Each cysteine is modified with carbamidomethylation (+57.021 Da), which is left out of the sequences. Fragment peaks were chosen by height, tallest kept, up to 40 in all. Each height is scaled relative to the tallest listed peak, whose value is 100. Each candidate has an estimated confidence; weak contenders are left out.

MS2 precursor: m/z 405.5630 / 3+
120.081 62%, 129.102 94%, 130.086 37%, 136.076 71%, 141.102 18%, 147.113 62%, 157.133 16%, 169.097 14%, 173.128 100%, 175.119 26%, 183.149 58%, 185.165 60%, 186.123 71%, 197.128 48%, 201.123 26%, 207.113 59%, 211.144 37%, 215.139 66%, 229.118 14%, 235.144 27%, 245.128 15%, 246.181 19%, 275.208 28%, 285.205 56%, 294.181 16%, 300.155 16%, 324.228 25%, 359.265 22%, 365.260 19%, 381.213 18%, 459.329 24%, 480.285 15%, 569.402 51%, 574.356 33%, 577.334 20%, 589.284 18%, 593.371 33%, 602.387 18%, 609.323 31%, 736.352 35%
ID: NVQDALDALKK - 90%
PTMs: none; Molecular formula: C52H91N15O18; Monoisotopic mass: 1213.6667 Da; Mass error: +0.4 ppm; Explained intensity: 24%; Backbone bonds with an ion: 4 of 10; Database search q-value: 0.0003; Order not fixed by the main ion series: N1-L6, A8-L9
Interpreted peaks:
ion	m/z
y1-H2O+	129.102
y1-NH3+	130.086
y1+	147.113
a2+	186.123
y2+	275.208
y4+	459.329
y5+	574.356

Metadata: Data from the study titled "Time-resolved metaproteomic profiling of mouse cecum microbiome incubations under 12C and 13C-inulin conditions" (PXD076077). Mouse cecal microbial communities were incubated anaerobically in diluted medium with inulin, either unlabeled or uniformly 13C-labeled, to trace substrate assimilation into proteins by proteomic stable isotope probing. Samples were taken over a 24-hour time course (0–24 h) with biological replicates and analysed by label-free metaproteomics. For digestion, trypsin was used. Fragmentation was carried out by HCD, with Orbitrap Fusion as the instrument.